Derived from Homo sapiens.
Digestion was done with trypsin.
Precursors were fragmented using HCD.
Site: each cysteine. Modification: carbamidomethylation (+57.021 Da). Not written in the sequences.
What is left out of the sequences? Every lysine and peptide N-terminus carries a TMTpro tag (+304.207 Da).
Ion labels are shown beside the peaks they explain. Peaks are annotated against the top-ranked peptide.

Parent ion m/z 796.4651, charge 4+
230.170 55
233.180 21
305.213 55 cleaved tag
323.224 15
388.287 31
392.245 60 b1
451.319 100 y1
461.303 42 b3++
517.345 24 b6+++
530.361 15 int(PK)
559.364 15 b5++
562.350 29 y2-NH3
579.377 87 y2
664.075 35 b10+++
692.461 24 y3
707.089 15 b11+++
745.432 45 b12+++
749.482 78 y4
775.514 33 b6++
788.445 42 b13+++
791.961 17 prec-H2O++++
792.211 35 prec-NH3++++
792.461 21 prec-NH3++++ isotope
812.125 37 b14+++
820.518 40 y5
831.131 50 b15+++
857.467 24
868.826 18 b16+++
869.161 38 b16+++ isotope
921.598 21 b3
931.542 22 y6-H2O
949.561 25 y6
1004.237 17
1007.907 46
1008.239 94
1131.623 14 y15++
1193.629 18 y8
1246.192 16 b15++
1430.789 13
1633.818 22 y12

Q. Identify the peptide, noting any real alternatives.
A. SPKPVKPVEDEDEAGLQK (0.99)

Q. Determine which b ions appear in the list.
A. b1, b3, b5, b6, b10, b11, b12, b13, b14, b15 and b16.

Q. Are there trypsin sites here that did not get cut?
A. None present.

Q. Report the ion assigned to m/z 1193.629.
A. The annotation at m/z 1193.629 is y8, which stands for the last 8 residues (EDEAGLQK), charge 1+.